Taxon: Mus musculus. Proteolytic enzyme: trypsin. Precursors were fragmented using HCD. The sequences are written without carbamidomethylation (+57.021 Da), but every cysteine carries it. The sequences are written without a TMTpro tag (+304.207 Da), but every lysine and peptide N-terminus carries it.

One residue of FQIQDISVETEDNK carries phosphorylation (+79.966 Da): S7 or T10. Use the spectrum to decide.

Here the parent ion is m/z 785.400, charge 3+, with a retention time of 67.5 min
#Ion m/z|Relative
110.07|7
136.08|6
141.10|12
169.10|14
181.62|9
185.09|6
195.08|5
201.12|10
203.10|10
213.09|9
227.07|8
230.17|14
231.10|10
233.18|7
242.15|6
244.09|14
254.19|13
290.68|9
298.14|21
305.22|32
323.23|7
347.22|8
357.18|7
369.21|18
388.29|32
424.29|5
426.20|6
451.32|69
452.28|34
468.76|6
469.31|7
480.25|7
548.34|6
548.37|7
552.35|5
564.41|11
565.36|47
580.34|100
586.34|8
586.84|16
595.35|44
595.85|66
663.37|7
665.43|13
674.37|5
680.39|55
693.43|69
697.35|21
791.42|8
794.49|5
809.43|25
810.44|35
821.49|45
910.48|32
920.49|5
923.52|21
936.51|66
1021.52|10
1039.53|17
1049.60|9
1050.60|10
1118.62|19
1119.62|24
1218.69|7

Ion evidence (y5 at 910.48 and y6 at 1039.53) fits S7, not T10. S7 bears the modification, and the peptide is FQIQDIS(ph)VETEDNK.

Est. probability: 99%
Identified fragments:
- b2, 580.34
- b3, 693.43
- y1, 451.32
- b5, 936.51
- y3, 680.39
- y2, 565.36
- b4, 821.49
- b1, 452.28
- y5, 910.48
- tag ion, 305.22
- y4, 809.43
- b7-H3PO4 isotope, 1119.62
- b7-H3PO4, 1118.62
- y6, 1039.53
- int. QD, 244.09
- a3, 665.43
- y6-H2O, 1021.52
- int. ET, 231.10
- b6 isotope, 1050.60
- int. ET-CO, 203.10
- int. ET-H2O, 213.09
- b6, 1049.60
- y4-H2O, 791.42
- int. IQD, 357.18
- y3-NH3, 663.37
- int. QI, 242.15
- y2-NH3, 548.34
- a2, 552.35
- a1, 424.29